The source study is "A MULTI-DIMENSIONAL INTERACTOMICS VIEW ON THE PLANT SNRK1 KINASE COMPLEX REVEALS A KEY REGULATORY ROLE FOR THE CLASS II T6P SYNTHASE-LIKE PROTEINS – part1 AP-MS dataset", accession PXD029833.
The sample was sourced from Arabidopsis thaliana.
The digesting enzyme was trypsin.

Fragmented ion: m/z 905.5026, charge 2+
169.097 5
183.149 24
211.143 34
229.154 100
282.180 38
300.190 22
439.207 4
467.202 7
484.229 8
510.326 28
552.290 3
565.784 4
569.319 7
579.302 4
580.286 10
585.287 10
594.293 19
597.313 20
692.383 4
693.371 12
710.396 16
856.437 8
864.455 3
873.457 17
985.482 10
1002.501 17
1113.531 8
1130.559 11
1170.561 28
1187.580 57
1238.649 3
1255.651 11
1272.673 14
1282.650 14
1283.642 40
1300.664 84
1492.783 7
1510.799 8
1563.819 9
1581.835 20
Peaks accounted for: 229.154 y2, 300.190 y3, 510.326 y5, 484.229 b4, 597.313 b5, 710.396 b6, 873.457 b7, 1002.501 b8, 1130.559 b9, 565.784 b9^2, 1187.580 b10, 594.293 b10^2, 1300.664 b11, 1510.799 b13, 1581.835 b14, 211.143 y2-H2O, 282.180 y3-H2O, 467.202 b4-NH3, 579.302 b5-H2O, 580.286 b5-NH3, 692.383 b6-H2O, 693.371 b6-NH3, 856.437 b7-NH3, 985.482 b8-NH3, 1113.531 b9-NH3, 1170.561 b10-NH3, 585.287 b10-H2O^2, 1282.650 b11-H2O, 1283.642 b11-NH3, 1492.783 b13-H2O, 1563.819 b14-H2O, 569.319 a5, 1272.673 a11, 169.097 int(AP)
Ranking:
1. QAFHILYEQGIPLAPL | 0.99
Chemical formula: C87H132N20O22
Calculated monoisotopic mass: 1808.9825 Da
Observed mass: 1808.991 Da
Peptide ends: one end was not made by the enzyme
Residues whose order the peaks leave open: Q1-H4, P12-L13, P15-L16